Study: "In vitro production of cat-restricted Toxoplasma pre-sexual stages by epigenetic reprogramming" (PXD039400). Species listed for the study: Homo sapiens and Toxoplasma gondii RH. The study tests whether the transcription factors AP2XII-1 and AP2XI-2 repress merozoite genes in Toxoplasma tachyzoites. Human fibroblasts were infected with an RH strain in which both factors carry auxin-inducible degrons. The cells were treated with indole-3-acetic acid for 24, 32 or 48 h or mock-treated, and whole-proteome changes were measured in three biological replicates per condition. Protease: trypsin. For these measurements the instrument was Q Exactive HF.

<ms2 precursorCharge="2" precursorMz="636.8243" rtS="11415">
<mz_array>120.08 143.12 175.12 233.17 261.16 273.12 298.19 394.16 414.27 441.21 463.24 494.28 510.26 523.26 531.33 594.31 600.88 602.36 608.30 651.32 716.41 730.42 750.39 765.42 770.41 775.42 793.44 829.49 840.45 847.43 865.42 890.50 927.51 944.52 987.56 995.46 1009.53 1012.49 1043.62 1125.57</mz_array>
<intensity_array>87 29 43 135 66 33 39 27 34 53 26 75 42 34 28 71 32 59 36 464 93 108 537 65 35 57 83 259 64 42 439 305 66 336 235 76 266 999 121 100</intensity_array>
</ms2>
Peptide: FLFDVGANSFR (0.99)
PTMs: none
Calculated mass: 1271.6299 Da
Cleavages seen: 8 of 10
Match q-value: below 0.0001
From protein: Protoporphyrinogen oxidase (BN1205_020000, B9PIE2)
Protein positions: 234-244
Protein's organism: Toxoplasma gondii
Observed mass: 1271.634 Da
Order taken from the database: N8-F10
Peak assignments: 175.12 y1 | 594.31 y5 | 651.32 y6 | 865.42 y8 | 1012.49 y9 | 1125.57 y10 | 261.16 b2 | 523.26 b4 | 750.39 b7 | 995.46 y9-17 | 233.17 a2 | 273.12 internal ANS | 120.08 Imm-F